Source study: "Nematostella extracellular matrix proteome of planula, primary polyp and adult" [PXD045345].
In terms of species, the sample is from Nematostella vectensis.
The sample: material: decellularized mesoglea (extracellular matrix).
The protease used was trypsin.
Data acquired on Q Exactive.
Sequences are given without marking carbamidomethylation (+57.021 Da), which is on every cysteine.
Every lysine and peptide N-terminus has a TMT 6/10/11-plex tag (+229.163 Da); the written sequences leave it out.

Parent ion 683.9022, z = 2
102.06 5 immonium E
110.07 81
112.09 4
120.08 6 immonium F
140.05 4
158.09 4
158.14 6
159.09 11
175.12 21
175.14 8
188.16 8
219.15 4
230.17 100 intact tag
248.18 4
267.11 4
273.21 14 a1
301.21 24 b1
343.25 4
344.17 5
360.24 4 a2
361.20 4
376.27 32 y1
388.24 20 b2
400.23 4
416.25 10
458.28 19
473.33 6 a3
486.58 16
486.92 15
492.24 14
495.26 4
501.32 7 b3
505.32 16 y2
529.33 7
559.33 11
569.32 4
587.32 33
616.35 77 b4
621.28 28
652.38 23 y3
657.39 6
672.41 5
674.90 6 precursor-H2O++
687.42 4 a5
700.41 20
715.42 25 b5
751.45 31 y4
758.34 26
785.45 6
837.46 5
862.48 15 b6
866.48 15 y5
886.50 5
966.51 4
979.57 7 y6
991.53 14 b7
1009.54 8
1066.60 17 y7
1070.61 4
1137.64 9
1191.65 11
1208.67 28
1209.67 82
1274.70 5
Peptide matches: {"ASLDVFEK": 0.99}
Modifications: only the fixed ones
Monoisotopic mass: 1365.7910 Da
Precursor error: -0.8 ppm
Bonds covered: 7 of 7
Protein match: Kynureninase (kynu, A7SCH8)
Protein's organism: Nematostella vectensis
Order taken from the database: none